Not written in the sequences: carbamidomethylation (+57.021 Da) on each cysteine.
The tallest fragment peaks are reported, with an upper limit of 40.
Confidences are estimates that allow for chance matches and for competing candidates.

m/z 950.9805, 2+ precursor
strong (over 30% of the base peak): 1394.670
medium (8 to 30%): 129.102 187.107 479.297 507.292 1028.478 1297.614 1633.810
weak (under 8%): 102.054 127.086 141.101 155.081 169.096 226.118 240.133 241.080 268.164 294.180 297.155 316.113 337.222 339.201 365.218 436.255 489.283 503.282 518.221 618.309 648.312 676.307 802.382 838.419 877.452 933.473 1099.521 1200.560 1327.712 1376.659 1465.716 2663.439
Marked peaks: immonium E = 102.054 | a2 = 127.086 | internal PA-CO = 141.101 | b2 = 155.081 | internal PA = 169.096 | internal QP = 226.118 | internal PAA = 240.133 | b3 = 268.164 | a4 = 337.222 | b4 = 365.218 | b5 = 436.255 | a6 = 479.297 | b6-H2O = 489.283 | b6 = 507.292 | y4 = 518.221 | y6 = 802.382 | b17++ = 877.452 | y8 = 1028.478 | y9 = 1099.521 | y10 = 1200.560 | y11 = 1297.614 | y12-H2O = 1376.659 | y12 = 1394.670 | y13 = 1465.716 | y15 = 1633.810
Suggested sequence: GPLPAAPPTAPERQPSWE [99%]
Elemental formula: C86H129N23O26
Calculated mass: 1899.9479 Da
Precursor error: -0.8 ppm
Cleavages seen: 12 of 17
From protein: Reticulon-4 (Rtn4, Q99P72)
Position in protein: 90-107
Observed mass: 1899.946 Da
Residues the ladder does not order: G1-P2, P11-E12, R13-Q14, P15-W17

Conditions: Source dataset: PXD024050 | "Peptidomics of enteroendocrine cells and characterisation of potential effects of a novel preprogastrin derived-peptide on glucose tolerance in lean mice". The sample derives from Mus musculus. The peptides under study were measured in the absence of a protease digestion step. The instrument in this experiment was Q Exactive.